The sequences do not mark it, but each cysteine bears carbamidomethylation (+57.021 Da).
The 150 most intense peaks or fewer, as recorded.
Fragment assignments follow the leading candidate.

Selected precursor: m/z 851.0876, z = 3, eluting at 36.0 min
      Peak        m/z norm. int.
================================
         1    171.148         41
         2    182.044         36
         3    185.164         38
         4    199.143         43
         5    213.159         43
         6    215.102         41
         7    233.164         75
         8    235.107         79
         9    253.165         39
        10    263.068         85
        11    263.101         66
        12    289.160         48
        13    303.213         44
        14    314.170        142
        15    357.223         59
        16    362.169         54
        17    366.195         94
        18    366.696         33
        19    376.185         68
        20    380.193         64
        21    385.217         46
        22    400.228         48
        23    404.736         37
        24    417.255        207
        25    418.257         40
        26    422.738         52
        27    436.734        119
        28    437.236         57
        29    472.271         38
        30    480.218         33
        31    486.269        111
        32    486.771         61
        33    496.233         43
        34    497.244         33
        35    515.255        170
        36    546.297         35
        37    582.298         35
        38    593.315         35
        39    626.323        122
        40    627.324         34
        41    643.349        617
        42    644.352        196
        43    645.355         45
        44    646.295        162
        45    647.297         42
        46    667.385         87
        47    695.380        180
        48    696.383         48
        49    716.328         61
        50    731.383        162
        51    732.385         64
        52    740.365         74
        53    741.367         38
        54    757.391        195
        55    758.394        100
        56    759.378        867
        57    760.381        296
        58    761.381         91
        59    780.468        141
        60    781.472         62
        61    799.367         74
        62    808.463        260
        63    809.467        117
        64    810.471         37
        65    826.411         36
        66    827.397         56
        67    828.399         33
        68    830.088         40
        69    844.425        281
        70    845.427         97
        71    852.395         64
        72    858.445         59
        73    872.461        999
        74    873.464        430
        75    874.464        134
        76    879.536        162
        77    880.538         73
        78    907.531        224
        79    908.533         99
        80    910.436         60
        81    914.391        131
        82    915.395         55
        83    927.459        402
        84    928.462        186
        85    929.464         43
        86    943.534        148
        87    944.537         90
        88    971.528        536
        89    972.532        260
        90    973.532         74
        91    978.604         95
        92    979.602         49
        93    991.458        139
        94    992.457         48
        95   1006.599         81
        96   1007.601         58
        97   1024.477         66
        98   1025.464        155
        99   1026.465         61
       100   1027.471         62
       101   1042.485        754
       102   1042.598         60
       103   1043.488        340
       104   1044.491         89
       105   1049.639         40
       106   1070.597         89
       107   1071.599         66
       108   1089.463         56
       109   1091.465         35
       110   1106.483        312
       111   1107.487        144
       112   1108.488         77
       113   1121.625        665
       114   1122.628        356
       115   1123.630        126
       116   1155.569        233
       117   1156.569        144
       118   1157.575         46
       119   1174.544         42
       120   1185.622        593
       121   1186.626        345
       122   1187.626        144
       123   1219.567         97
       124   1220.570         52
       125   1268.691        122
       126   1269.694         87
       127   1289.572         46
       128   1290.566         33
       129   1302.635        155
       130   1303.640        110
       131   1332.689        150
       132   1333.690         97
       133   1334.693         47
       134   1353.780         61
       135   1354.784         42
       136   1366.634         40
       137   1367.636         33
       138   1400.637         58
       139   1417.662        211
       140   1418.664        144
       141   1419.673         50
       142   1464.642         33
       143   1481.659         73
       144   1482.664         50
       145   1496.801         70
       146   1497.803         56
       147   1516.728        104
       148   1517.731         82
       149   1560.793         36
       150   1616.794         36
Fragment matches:
y2 +RK 303.213
y3 +N 417.255
y4 +E 546.297
y5 +P 643.349
y6 +N 757.391
y7 +S 844.425
y8 +M[Oxidation] 991.458
y8 2+ 496.233
y9 +D 1106.483
y10 +I 1219.567
y11 +F 1366.634
y12 +D 1481.659
b3 +LRD 385.217
b6 +M[Oxidation]GG 646.295
b7 +I 759.378
b7 2+ 380.193
b8 +I 872.461
b8 2+ 436.734
b9 +V 971.528
b9 2+ 486.269
b10 +V 1070.597
b11 +D 1185.622
b11 2+ 593.315
b12 +F 1332.689
b14 +ID 1560.793
y3-NH3 400.228
y5-NH3 626.323
y6-NH3 740.365
y7-H2O 826.411
y7-NH3 827.397
y8-CH4SO 927.459
y9-CH4SO 1042.485
y9-NH3 1089.463
y10-CH4SO 1155.569
y11-CH4SO 1302.635
y12-CH4SO 1417.662
y12-NH3 1464.642
y13-CH4SO 1516.728
b2-NH3 253.165
b6-CH4SO 582.298
b7-CH4SO 695.380
b8-CH4SO 808.463
b9-CH4SO 907.531
b10-CH4SO 1006.599
b11-CH4SO 1121.625
b12-CH4SO 1268.691
b14-CH4SO 1496.801
a3 357.223
a7 731.383
a9 943.534
a10 1042.598
VV-CO internal 171.148
IV-CO internal 185.164
VV internal 199.143
IV internal 213.159
VD internal 215.102
DF-CO internal 235.107
DM[Oxidation] internal 263.068
DF internal 263.101
VVD internal 314.170
VDF internal 362.169
DFI internal 376.185
PENR internal 497.244
y3 isotope 418.257
b8 2+ isotope 437.236
b9 2+ isotope 486.771
y5-NH3 isotope 627.324
y5 isotope 644.352
y5 2nd isotope 645.355
b6 isotope 647.297
b7-CH4SO isotope 696.383
a7 isotope 732.385
y6-NH3 isotope 741.367
y6 isotope 758.394
b7 isotope 760.381
b7 2nd isotope 761.381
b8-CH4SO isotope 809.467
b8-CH4SO 2nd isotope 810.471
y7-NH3 isotope 828.399
y7 isotope 845.427
b8 isotope 873.464
b8 2nd isotope 874.464
b9-CH4SO isotope 908.533
y8-CH4SO isotope 928.462
y8-CH4SO 2nd isotope 929.464
a9 isotope 944.537
b9 isotope 972.532
b9 2nd isotope 973.532
y8 isotope 992.457
b10-CH4SO isotope 1007.601
y9-CH4SO isotope 1043.488
y9-CH4SO 2nd isotope 1044.491
b10 isotope 1071.599
y9 isotope 1107.487
y9 2nd isotope 1108.488
b11-CH4SO isotope 1122.628
b11-CH4SO 2nd isotope 1123.630
y10-CH4SO isotope 1156.569
y10-CH4SO 2nd isotope 1157.575
b11 isotope 1186.626
b11 2nd isotope 1187.626
y10 isotope 1220.570
b12-CH4SO isotope 1269.694
y11-CH4SO isotope 1303.640
b12 isotope 1333.690
b12 2nd isotope 1334.693
y11 isotope 1367.636
y12-CH4SO isotope 1418.664
y12-CH4SO 2nd isotope 1419.673
y12 isotope 1482.664
b14-CH4SO isotope 1497.803
y13-CH4SO isotope 1517.731
Suggested sequence: LRDM[Oxidation]GGIIVVDFIDM[Oxidation]SNPENRK 0.99
Error: -6.3 ppm
Cleavages seen: 16 of 21
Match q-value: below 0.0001
Protein match: Ribonuclease, Rne/Rng family (Fjoh_1532, A5FJP9)
Location: 387-408
Organism: Flavobacterium johnsoniae
Neutral mass: 2550.241 Da

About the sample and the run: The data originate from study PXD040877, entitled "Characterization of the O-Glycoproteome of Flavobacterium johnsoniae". This one is from Flavobacterium johnsoniae UW101. Experimental condition: strain: UW101; material: soluble fraction; extract: SDS-PAGE gel bands, trypsin digest. enzyme=trypsin. Instrument for these spectra: Orbitrap Fusion Lumos.